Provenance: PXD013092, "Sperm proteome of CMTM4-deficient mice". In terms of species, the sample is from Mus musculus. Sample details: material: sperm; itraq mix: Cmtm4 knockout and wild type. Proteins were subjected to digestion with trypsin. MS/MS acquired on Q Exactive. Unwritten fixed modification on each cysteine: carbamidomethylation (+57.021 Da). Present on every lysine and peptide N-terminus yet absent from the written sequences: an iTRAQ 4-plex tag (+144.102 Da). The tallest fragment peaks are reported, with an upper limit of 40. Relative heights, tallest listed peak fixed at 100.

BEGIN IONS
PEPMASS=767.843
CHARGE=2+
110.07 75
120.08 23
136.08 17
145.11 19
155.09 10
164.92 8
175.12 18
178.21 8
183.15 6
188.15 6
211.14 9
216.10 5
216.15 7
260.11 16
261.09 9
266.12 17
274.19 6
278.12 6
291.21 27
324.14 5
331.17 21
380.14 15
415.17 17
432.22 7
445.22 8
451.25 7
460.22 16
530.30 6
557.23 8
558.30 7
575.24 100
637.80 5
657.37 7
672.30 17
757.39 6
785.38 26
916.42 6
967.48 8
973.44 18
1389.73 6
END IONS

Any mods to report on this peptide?
The answer is no.

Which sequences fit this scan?
1. ADEDPIMGFHQM [confident, 99%]

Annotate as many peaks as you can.
110.07 = imm. H; 120.08 = imm. F; 145.11 = intact tag; 183.15 = internal-PI-CO; 188.15 = a1; 211.14 = internal-PI; 216.15 = b1; 260.11 = y2-H2O; 261.09 = y2-NH3; 266.12 = internal-HQ; 278.12 = y2; 331.17 = b2; 415.17 = y3; 432.22 = a3; 460.22 = b3; 557.23 = b4-H2O; 575.24 = b4; 672.30 = b5; 757.39 = a6; 785.38 = b6; 916.42 = b7; 973.44 = b8

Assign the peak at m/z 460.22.
The peak at m/z 460.22 is b3: the first 3 residues (ADE), charge 1+.